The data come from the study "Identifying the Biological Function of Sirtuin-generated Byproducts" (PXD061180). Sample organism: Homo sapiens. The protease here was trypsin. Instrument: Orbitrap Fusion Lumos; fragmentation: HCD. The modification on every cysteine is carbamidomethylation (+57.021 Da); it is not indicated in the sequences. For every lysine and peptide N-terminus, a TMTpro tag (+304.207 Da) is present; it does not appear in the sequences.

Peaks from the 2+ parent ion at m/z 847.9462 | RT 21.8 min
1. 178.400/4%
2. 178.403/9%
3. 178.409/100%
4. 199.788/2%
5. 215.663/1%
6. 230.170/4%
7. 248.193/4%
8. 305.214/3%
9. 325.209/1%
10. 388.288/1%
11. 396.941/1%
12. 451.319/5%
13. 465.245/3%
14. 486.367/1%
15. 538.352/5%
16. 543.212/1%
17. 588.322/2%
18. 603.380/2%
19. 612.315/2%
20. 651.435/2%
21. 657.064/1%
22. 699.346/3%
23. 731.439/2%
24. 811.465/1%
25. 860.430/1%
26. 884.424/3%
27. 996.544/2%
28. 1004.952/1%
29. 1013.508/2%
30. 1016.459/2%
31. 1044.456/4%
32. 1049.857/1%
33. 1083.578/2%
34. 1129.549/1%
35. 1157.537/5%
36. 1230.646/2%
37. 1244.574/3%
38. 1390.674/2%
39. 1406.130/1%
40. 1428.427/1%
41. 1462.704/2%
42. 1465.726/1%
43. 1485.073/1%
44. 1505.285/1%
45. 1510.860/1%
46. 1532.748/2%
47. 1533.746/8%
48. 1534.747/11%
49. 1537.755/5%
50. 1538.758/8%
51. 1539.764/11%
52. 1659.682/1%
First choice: CFSGQCISK
Reliability: 0.99
Other contenders: -
Modifications: only the fixed ones | Formula: C60[13C]14H121N15[15N]4O21S2 | Theoretical neutral mass: 1693.8777 Da | Backbone bonds with an ion: 7 of 8 | Protein match: Complement component C7 (C7, P10643) | Protein positions: 91-99 | Organism: Homo sapiens
Peak labels:
451.319 → y1 +K
538.352 → y2 +S
651.435 → y3 +I
811.465 → y4 +C
996.544 → y6 +GQ
1083.578 → y7 +S
1230.646 → y8 +F
465.245 → b1 +C
612.315 → b2 +F
699.346 → b3 +S
884.424 → b5 +GQ
1044.456 → b6 +C
1157.537 → b7 +I
1244.574 → b8 +S
1016.459 → a6
1129.549 → a7
305.214 → cleaved tag